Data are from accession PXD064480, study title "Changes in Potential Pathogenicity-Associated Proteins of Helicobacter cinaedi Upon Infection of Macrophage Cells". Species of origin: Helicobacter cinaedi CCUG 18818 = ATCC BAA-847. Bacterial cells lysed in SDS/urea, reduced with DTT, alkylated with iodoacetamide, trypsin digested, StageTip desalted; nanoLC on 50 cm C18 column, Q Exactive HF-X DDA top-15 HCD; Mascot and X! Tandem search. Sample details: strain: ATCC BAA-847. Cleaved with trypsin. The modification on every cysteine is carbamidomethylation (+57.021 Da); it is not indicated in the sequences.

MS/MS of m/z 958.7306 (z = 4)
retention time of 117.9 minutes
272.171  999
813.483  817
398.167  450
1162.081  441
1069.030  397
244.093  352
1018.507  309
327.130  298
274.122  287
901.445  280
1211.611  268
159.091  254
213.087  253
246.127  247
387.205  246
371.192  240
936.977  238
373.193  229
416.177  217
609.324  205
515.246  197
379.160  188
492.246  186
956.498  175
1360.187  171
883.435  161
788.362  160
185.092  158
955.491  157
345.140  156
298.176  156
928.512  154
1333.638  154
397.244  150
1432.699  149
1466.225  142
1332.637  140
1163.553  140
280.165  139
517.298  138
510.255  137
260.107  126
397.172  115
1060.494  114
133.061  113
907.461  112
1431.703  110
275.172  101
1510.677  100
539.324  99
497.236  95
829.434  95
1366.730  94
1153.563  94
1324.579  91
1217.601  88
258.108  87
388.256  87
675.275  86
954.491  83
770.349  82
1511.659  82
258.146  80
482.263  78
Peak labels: {"y2": 275.17, "y3": 388.26, "y4": 517.30, "y7": 813.48, "y8": 928.51, "y12": 1366.73, "y14++": 829.43, "y16++": 936.98, "y17++": 1018.51, "y18++": 1069.03, "y19++": 1162.08, "y20++": 1211.61, "y23++": 1360.19, "y25++": 1466.23, "b2": 244.09, "b3": 345.14, "b4": 416.18, "b5": 515.25, "b6": 675.28, "b7": 788.36, "b8": 901.45, "y2-NH3": 258.15, "y19-NH3++": 1153.56, "b3-H2O": 327.13, "b4-H2O": 398.17, "b5-H2O": 497.24, "b7-H2O": 770.35, "b8-H2O": 883.44, "int(PS)": 185.09, "int(PD)": 213.09, "int(CL-CO)": 246.13, "int(VC)": 260.11, "int(CL)": 274.12, "int(PSI-H2O)": 280.17, "int(PSI)": 298.18, "int(EIQ)": 371.19, "int(VCL)": 373.19, "int(YSQ)": 379.16, "int(CLL)": 387.21, "int(PDPS)": 397.17, "int(PSIV)": 397.24, "int(PDPSI)": 510.26, "int(PDPSIV)": 609.32, "imm(W)": 159.09}
Peptide: DQTAVCLLPDPSIVWTYSQYQSTHLDPAKEIQK (0.99)
Modified residues: only the fixed ones | Elemental formula: C171H263N43O55S | Error: +2.8 ppm | Protein match: ADP/GDP-polyphosphate phosphotransferase (ppk2, A0AAI8MHA8) | Residues: 254-286 | Observed mass: 3830.893 Da